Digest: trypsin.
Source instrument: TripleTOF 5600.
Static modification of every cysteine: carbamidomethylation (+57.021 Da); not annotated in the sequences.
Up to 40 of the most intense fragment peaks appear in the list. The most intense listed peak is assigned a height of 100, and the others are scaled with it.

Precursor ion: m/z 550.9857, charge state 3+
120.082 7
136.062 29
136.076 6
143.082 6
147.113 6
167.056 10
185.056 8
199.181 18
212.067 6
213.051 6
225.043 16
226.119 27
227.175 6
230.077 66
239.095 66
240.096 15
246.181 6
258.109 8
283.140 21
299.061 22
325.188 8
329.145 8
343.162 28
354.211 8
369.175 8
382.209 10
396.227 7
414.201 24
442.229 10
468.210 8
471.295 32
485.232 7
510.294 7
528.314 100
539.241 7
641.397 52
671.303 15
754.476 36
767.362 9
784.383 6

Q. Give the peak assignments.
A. internal AA (143.08); y1 (147.11); internal II-CO (199.18); b2-H2O (212.07); b2-NH3 (213.05); internal PQ (226.12); internal II (227.18); b2 (230.08); y2 (246.18); internal AAD (258.11); internal GPQ (283.14); internal PQV (325.19); internal AAAD (329.15); b3 (343.16); internal GPQV (382.21); internal LGPQ (396.23); b4 (414.20); b5-NH3 (468.21); y4 (471.30); b5 (485.23); y5 (528.31); b6-NH3 (539.24); y6 (641.40); b7 (671.30); y7 (754.48); b8-NH3 (767.36); b8 (784.38)

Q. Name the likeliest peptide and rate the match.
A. DNLAAADIILLGPQVK
ID confidence: 0.99
Competing matches: nothing close

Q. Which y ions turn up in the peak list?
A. y1, y2, y4, y5, y6 and y7.